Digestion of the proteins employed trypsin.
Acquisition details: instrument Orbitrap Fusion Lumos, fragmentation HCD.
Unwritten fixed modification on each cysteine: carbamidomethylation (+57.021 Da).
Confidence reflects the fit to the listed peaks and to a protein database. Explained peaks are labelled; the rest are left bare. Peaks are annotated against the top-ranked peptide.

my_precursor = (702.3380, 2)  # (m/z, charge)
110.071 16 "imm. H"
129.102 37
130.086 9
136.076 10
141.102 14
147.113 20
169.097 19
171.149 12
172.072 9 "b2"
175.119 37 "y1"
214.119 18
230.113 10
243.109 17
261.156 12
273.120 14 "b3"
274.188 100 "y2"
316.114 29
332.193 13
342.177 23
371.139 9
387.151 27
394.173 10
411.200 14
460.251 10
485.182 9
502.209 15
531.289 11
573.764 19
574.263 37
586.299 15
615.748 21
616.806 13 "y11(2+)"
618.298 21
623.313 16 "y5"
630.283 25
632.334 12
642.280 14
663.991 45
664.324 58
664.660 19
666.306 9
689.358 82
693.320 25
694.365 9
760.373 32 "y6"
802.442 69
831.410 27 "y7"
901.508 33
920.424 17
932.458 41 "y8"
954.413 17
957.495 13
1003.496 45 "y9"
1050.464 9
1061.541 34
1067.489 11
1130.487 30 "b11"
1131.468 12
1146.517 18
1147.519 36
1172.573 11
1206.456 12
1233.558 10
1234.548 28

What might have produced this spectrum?
GNTQATAHSFDVR
Confidence in the match: firm, 99%

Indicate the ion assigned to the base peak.
The identity of the m/z 274.188 peak is y2: the last 2 residues (VR), charge 1+.

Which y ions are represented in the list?
y1, y2, y5, y6, y7, y8, y9 and y11.

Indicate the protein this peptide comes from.
Protein odr-4 homolog (Odr4, Q4PJX1), residues 242 to 254.